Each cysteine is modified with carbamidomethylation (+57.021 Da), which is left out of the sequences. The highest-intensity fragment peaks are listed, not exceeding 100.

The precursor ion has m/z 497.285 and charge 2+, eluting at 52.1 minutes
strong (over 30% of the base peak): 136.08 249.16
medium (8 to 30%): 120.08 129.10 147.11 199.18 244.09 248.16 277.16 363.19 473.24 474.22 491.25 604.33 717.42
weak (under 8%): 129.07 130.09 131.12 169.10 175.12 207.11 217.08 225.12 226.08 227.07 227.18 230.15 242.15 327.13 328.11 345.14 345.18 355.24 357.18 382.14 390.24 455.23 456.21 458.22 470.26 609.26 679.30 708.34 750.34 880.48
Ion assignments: 147.11 y1; 248.16 y2; 363.19 y3; 491.25 y4; 604.33 y5; 717.42 y6; 880.48 y7; 277.16 b2; 390.24 b3; 129.10 y1-H2O; 130.09 y1-NH3; 230.15 y2-H2O; 345.18 y3-H2O; 473.24 y4-H2O; 474.22 y4-NH3; 249.16 a2; 199.18 int LI-CO; 217.08 int DT; 227.18 int LI; 242.15 int IQ; 244.09 int QD; 327.13 int QDT-H2O; 345.14 int QDT; 355.24 int LIQ; 357.18 int IQD; 458.22 int IQDT; 470.26 int LIQD; 136.08 Y immonium
Proposed sequence: LYLIQDTK
Match confidence: high
Mods: none | Chemical formula: C46H76N10O14 | Monoisotopic mass: 992.5542 Da | Bond coverage: 7 of 7

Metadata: Proteins were digested with trypsin. Tandem mass spectra were obtained on Q Exactive by means of HCD fragmentation.